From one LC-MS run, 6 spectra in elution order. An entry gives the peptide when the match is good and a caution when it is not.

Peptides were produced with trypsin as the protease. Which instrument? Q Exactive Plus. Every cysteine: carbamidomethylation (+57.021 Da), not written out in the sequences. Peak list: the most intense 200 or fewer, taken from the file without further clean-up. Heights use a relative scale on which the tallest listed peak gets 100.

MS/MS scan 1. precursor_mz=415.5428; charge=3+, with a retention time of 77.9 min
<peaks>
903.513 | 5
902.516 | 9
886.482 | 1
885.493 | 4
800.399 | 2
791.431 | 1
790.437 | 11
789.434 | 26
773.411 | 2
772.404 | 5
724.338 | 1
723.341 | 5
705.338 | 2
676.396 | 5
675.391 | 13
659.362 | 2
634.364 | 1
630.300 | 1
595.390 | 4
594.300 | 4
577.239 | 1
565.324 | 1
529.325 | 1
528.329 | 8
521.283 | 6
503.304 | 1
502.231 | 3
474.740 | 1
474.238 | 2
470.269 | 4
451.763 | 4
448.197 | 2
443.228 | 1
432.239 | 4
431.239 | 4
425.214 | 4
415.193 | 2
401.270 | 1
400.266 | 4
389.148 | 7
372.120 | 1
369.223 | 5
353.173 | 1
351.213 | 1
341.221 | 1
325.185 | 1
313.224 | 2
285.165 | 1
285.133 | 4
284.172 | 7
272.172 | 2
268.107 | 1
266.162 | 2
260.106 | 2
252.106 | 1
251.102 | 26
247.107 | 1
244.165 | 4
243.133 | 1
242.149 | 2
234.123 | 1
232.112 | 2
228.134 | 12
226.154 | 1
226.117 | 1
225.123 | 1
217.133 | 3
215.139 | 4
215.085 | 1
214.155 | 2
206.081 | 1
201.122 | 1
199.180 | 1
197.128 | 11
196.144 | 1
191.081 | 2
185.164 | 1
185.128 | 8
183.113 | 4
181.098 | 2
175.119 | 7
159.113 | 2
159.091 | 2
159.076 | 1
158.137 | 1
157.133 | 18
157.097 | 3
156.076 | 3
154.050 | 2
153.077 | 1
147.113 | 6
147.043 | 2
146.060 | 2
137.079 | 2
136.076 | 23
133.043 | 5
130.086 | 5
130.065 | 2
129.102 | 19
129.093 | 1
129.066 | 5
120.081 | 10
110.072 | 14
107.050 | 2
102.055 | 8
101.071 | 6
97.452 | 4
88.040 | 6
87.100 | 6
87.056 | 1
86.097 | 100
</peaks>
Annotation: y1 +R at 175.119 | y2 +P at 272.172 | y3 +P at 369.223 | y4 +T at 470.269 | y5 +C at 630.300 | b2 +CV at 260.106 | b3 +E at 389.148 | b4 +I at 502.231 | y3-H2O at 351.213 | a1 at 133.043 | a2 at 232.112 | a4 at 474.238 | immonium L/I at 86.097 | immonium E at 102.055 | immonium L/I iso1 at 87.100
Call: CVEILCTPPR (confidence 0.99)
Modifications: only the fixed ones
Cleavages seen: 8 of 9
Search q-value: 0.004
Order taken from the database: C1-V2

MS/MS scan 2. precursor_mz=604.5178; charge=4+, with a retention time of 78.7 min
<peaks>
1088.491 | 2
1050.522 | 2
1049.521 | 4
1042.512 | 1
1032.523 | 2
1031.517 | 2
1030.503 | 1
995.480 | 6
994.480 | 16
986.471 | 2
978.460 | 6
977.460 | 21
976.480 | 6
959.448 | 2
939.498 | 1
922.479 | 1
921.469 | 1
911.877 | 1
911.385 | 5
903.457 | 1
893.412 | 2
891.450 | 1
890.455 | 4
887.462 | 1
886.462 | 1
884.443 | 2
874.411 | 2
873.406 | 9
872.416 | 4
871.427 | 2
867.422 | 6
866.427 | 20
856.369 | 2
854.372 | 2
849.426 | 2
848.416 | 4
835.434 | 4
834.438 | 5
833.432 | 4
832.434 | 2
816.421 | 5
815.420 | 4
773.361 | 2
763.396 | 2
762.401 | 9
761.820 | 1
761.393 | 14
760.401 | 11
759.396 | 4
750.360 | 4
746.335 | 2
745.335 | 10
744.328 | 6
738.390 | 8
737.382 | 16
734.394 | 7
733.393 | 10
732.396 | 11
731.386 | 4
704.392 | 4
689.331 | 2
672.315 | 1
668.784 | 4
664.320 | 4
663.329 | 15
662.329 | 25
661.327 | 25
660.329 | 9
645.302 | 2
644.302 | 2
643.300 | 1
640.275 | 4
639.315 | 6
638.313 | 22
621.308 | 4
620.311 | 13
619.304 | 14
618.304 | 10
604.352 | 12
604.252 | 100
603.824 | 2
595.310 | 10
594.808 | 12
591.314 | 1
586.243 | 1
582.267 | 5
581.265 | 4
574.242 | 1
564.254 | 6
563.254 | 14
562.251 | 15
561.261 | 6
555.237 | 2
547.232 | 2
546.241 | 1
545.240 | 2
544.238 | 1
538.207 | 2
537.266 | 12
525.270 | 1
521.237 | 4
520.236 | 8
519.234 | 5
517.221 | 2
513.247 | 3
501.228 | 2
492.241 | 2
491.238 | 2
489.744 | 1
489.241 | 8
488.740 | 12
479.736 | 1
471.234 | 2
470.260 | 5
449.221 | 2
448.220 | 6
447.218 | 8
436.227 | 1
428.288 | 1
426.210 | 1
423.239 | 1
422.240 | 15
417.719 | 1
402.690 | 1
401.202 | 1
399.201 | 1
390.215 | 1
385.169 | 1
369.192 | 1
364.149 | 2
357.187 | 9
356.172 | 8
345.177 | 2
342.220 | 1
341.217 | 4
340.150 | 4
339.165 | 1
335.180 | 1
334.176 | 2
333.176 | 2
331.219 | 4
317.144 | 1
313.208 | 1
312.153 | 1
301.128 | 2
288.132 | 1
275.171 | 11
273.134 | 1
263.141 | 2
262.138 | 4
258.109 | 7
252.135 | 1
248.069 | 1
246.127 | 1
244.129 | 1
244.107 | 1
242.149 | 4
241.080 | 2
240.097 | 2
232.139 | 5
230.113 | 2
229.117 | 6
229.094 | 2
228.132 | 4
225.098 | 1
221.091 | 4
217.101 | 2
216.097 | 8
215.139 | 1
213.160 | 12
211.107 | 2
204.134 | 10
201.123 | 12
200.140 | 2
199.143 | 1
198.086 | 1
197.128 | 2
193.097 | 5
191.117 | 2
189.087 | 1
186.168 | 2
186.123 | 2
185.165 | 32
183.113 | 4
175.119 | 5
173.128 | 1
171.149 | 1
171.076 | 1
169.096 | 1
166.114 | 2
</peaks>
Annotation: y1 +R at 175.119 | y2 +R at 331.219 | y2^2 at 166.114 | y5^2 +GWD at 345.177 | y6^2 +D at 402.690 | y10^2 at 640.275 | y11^2 +G at 668.784 | y12^2 +W at 761.820 | y14^2 +GQ at 854.372 | y15^2 +N at 911.385 | b2 +VE at 229.117 | b8 at 893.412 | y2-H2O at 313.208 | y5-NH3 at 672.315 | b2-H2O at 211.107 | a2 at 201.123
Call: VEVEHNGQWGTVCDDGWDRR (confidence 0.90)
Modifications: only the fixed ones
Cleavages seen: 10 of 19
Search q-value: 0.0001
Order taken from the database: V1-E2, V3-H5, G7-Q8, T11-D14, G16-D18

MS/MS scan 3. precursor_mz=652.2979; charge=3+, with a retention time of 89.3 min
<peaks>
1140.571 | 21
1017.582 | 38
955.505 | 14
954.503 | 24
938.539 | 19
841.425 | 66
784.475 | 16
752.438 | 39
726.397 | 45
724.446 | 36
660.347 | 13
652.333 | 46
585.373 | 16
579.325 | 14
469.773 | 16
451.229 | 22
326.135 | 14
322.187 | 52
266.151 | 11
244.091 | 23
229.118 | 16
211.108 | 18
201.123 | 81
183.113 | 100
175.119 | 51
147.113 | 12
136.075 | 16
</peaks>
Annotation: y1 +R at 175.119 | y2 +F at 322.187 | y3 +E at 451.229 | y4 +K at 579.325 | y5 +F at 726.397 | y6 +D at 841.425 | y7 +I at 954.503 | y9 +GE at 1140.571 | b2 +EV at 229.118 | b2-H2O at 211.108 | b3-H2O at 326.135 | a2 at 201.123 | DQ internal at 244.091 | y7 iso1 at 955.505
Call: EVDQNNDGEIDFKEFR (confidence 0.99)
Modifications: none
Cleavages seen: 9 of 15
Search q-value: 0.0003
From protein: Calcium-dependent protein kinase 4 (CDPK4, P62345)
Order taken from the database: E1-V2, D3-D7, G8-E9

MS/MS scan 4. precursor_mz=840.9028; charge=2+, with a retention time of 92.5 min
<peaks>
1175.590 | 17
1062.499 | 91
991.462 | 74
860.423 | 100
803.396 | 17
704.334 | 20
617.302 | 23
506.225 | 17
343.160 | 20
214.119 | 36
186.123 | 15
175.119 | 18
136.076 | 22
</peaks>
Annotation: y1 +R at 175.119 | y7 at 617.302 | y8 +S at 704.334 | y9 +V at 803.396 | y10 +G at 860.423 | y11 +M at 991.462 | y12 +A at 1062.499 | y13 +L at 1175.590 | b2 +NV at 214.119 | b3 +E at 343.160 | b4 +Y at 506.225 | a2 at 186.123 | immonium Y at 136.076
Call: NVEYLAMGVSGGEAGAR (confidence 0.99)
Modifications: none
Cleavages seen: 10 of 16
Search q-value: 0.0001
From protein: 6-phosphogluconate dehydrogenase, decarboxylating (PBANKA_1318400, A0A509APU2)
Order taken from the database: N1-V2, G11-A16

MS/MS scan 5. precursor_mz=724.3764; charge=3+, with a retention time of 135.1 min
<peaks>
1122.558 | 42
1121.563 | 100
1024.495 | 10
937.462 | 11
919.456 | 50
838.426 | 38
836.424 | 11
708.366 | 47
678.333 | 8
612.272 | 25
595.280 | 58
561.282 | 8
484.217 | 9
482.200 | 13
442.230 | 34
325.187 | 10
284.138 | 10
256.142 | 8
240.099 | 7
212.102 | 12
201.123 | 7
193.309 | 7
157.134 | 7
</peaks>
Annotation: y7 at 838.426 | y8 +W at 1024.495 | y9 +P at 1121.563 | y9^2 at 561.282 | b4 at 482.200 | b5 +I at 595.280 | b6 +L at 708.366 | b7 +Q at 836.424 | b8 +T at 937.462 | b8-H2O at 919.456 | PW-CO internal at 256.142 | PW internal at 284.138 | AEQI internal at 442.230 | PWAE internal at 484.217 | PWAEQ internal at 612.272 | y9 iso1 at 1122.558
Call: SHEQILQTIPWAEQIYSK (confidence 0.90)
Modifications: none
Cleavages seen: 8 of 17
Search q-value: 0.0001
From protein: Osmiophilic body protein G377 (PBANKA_1463000, A0A509B231)
Order taken from the database: S1-Q4, A12-K18

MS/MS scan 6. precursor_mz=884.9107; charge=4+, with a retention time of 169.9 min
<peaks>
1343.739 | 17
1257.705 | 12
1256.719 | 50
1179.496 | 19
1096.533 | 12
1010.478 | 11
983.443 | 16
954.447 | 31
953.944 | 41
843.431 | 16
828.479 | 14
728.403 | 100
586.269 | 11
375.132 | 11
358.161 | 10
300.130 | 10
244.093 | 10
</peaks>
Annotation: y6 at 728.403 | y7 +D at 843.431 | y16^2 at 953.944 | y17^2 +L at 1010.478 | b3 +DLE at 358.161 | b5 +DL at 586.269 | NE internal at 244.093 | NEM internal at 375.132 | y16^2 iso1 at 954.447
Call: DLEDLEEWINEMLPIACDESYKDPTNIQR (confidence 0.60)